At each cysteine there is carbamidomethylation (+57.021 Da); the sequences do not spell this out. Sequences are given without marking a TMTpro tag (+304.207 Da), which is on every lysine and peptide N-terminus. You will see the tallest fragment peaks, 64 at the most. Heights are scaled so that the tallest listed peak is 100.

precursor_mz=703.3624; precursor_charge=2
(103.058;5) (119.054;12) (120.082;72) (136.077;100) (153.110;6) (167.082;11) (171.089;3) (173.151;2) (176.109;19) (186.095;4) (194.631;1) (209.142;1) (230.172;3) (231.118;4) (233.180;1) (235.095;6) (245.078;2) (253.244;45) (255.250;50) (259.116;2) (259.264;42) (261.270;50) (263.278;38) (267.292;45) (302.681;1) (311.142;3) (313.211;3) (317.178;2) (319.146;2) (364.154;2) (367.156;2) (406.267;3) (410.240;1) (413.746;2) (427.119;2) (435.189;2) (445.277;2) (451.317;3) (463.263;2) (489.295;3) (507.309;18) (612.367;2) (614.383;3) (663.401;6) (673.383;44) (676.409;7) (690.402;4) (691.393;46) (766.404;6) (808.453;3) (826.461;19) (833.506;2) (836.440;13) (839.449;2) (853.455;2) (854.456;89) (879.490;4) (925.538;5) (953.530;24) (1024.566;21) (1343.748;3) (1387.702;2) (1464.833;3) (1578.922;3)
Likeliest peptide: TTPSYVAFTD
Probability correct: 0.99
Other candidates: n/a
Calculated mass: 1404.7098 Da
Precursor error: +0.4 ppm
Explained intensity: 53%
Backbone bonds with an ion: 7 of 9
Specificity: one end was not made by the enzyme
What each peak is:
- y(2), 235.095
- b(1), 406.267
- b(2), 507.309
- b(4), 691.393
- b(5), 854.456
- b(6), 953.530
- b(7), 1024.566
- y(3)-18, 364.154
- y(4)-18, 435.189
- b(2)-18, 489.295
- b(4)-18, 673.383
- b(5)-18, 836.440
- a(4), 663.401
- a(5), 826.461
- a(6), 925.538
- Imm-F, 120.082
- Imm-Y, 136.077

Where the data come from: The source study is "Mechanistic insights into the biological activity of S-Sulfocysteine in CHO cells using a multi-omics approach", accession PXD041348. Sample organism: Cricetulus griseus. Recorded for this sample: run type: fraction series; strain: CHO-K1 GS; material: cells; extract: tryptic peptides, high pH reversed-phase fraction; fraction: fraction 2. The sample was digested using trypsin. Analysis was carried out on timsTOF Pro.